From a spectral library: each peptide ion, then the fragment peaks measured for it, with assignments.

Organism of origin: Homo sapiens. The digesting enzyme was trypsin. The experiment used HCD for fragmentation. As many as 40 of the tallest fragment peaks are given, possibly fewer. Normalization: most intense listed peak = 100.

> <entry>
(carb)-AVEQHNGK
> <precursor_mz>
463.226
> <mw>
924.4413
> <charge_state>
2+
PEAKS
101.071 / 12% <Q immonium>
102.055 / 15% <E immonium>
110.071 / 30% <H immonium>
115.050 / 39% <b1>
127.086 / 12%
129.102 / 81% <y1-H2O>
130.085 / 17% <y1-NH3>
138.055 / 12%
143.117 / 71%
147.112 / 32% <y1>
169.097 / 21%
171.112 / 38%
175.118 / 29%
186.123 / 16% <a2>
195.088 / 13%
204.134 / 18% <y2>
214.118 / 38% <b2>
228.134 / 14%
229.117 / 13% <int(VE)>
230.112 / 14%
318.121 / 16%
318.176 / 35% <y3>
347.666 / 34% <y6-H2O 2+>
356.671 / 19% <y6 2+>
406.205 / 51% <y7 2+>
412.735 / 12%
441.723 / 62%
446.180 / 17%
454.713 / 40% <parent-NH3 2+>
455.233 / 42% <y4>
565.281 / 14%
566.270 / 29% <y5-NH3>
583.293 / 31% <y5>
677.299 / 16%
694.322 / 28% <y6-H2O>
695.314 / 23% <y6-NH3>
707.299 / 11%
712.335 / 100% <y6>
727.403 / 12%
811.404 / 28% <y7>
END
How sure: very high, 99%

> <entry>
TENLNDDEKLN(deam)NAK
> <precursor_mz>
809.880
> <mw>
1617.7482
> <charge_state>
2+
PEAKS
129.102 / 66% <y1-H2O>
130.086 / 25% <y1-NH3>
140.071 / 14%
147.113 / 40% <y1>
175.119 / 15%
185.092 / 15%
200.139 / 45% <y2-H2O>
203.102 / 70% <a2>
216.098 / 21%
218.150 / 33% <y2>
228.134 / 28% <int(NL)>
230.076 / 15% <int(ND)>
231.098 / 100% <b2>
240.134 / 15% <int(EK-H2O)>
258.144 / 16% <int(EK)>
332.192 / 57% <y3>
345.140 / 93% <b3>
447.219 / 94% <y4>
458.226 / 19% <b4>
560.304 / 46% <y5>
581.273 / 16% <y10 2+>
648.326 / 16%
673.321 / 14%
688.402 / 16% <y6>
694.834 / 22% <y12 2+>
715.327 / 14%
817.445 / 30% <y7>
830.355 / 16%
848.410 / 22%
932.478 / 23%
1034.470 / 21%
1047.504 / 28% <y9>
1144.506 / 22% <y10-NH3>
1148.513 / 18%
1161.537 / 68% <y10>
1172.543 / 16% <b10>
1274.621 / 14% <y11>
1276.590 / 17%
1388.671 / 18% <y12>
1389.648 / 14%
END
How sure: high, 90%
Alternative assignments: TENLNDDEKLNN(deam)AK [very low, 10%]

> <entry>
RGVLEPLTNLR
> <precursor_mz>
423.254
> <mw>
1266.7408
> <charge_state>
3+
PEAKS
102.055 / 33% <E immonium>
110.071 / 3%
115.087 / 5%
120.081 / 11%
129.102 / 7%
130.050 / 7%
130.086 / 4%
136.075 / 9%
147.113 / 9%
175.119 / 12% <y1>
183.149 / 21% <int(PL-CO)>
199.180 / 3%
201.123 / 12%
211.144 / 7% <int(PL)>
253.129 / 6%
269.160 / 4% <b5-H2O 2+>
271.177 / 4% <y2-NH3>
278.165 / 4% <b5 2+>
285.203 / 7% <a3>
288.203 / 5% <y2>
313.198 / 32% <b3>
348.213 / 15% <y6-H2O 2+>
357.218 / 29% <y6 2+>
385.219 / 3% <y3-NH3>
398.287 / 19% <a4>
402.246 / 11% <y3>
426.281 / 62% <b4>
459.266 / 3%
503.293 / 90% <y4>
527.329 / 27% <a5>
537.315 / 6% <b5-H2O>
545.339 / 3%
555.324 / 100% <b5>
598.366 / 6% <y5-H2O>
616.375 / 36% <y5>
652.378 / 5% <b6>
695.415 / 9% <y6-H2O>
702.413 / 3%
713.429 / 50% <y6>
765.460 / 4% <b7>
END
How sure: very high, 99%

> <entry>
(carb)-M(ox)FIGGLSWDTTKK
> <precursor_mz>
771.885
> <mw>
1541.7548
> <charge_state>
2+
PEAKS
120.081 / 31% <F immonium>
129.102 / 35% <y1-H2O>
130.087 / 9% <y1-NH3>
136.075 / 13%
147.113 / 16% <y1>
152.057 / 5%
163.054 / 6% <a1>
171.076 / 14%
191.048 / 100% <b1>
228.134 / 3% <int(IGG)>
230.151 / 4% <int(TK)>
233.165 / 16%
239.094 / 5%
267.115 / 4%
274.116 / 11% <b2-CH4SO>
293.096 / 38%
294.180 / 15%
321.090 / 5%
338.116 / 53% <b2>
342.182 / 3%
376.255 / 4% <y3>
406.179 / 29%
423.202 / 3% <a3>
434.173 / 4%
477.302 / 14% <y4>
491.193 / 4%
494.702 / 4%
592.331 / 6% <y5>
778.411 / 5% <y6>
865.432 / 16% <y7>
1035.532 / 14% <y9>
1036.550 / 5%
1074.533 / 6%
1092.568 / 56% <y10>
1108.511 / 3%
1200.534 / 4%
1201.528 / 5%
1205.635 / 6% <y11>
1352.735 / 3% <y12>
1423.308 / 3%
END
How sure: very high, 99%